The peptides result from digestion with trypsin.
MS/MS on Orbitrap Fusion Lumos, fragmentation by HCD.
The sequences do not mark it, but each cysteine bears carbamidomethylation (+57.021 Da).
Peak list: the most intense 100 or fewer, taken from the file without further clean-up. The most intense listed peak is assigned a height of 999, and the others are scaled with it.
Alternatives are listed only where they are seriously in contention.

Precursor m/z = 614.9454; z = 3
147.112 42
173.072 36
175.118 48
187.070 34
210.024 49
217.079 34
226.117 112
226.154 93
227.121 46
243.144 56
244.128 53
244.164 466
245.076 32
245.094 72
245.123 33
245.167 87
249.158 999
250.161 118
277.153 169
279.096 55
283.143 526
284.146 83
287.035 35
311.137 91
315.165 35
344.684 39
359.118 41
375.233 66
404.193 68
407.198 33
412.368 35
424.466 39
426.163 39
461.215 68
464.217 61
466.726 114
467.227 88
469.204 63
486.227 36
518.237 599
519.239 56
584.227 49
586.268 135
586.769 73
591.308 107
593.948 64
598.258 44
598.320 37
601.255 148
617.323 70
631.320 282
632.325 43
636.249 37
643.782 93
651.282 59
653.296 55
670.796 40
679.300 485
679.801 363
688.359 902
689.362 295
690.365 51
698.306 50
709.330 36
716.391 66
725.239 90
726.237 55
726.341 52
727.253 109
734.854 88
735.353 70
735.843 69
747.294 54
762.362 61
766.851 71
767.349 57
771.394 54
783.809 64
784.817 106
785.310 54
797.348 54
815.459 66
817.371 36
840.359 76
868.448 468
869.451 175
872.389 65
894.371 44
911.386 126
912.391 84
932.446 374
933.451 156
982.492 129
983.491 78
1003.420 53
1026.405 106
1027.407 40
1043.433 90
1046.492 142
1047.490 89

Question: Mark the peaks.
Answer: y1 at 175.118 | y3 at 375.233 | y5 at 591.308 | y6 at 688.359 | y6²⁺ at 344.684 | y8 at 932.446 | y8²⁺ at 466.726 | y9 at 1046.492 | y13²⁺ at 766.851 | b2 at 311.137 | b3 at 426.163 | b6 at 797.348 | b7 at 911.386 | y2-NH3 at 245.123 | y4-NH3²⁺ at 244.128 | y7-CH4SO at 771.394 | y8-CH4SO at 868.448 | y9-CH4SO at 982.492 | y13-CH4SO²⁺ at 734.854 | a2 at 283.143 | DEN internal at 359.118 | ENKN internal at 486.227 | a2 13C at 284.146 | y8²⁺ 13C at 467.227 | y6 13C at 689.362 | y6 13C2 at 690.365 | y13-CH4SO²⁺ 13C at 735.353 | y13²⁺ 13C at 767.349 | y8-CH4SO 13C at 869.451 | b7 13C at 912.391 | y8 13C at 933.451 | y9-CH4SO 13C at 983.491 | y9 13C at 1047.490

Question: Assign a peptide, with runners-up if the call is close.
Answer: FYDENKNPM(+15.99)PSELSR
P(correct): 99%

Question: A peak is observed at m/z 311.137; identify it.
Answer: The peak at m/z 311.137 is assigned to b2, which represents the first 2 residues (FY), charge 1+.

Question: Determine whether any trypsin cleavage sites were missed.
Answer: missed=1; after K6.

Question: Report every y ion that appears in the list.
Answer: y1, y3, y5, y6, y8, y9 and y13.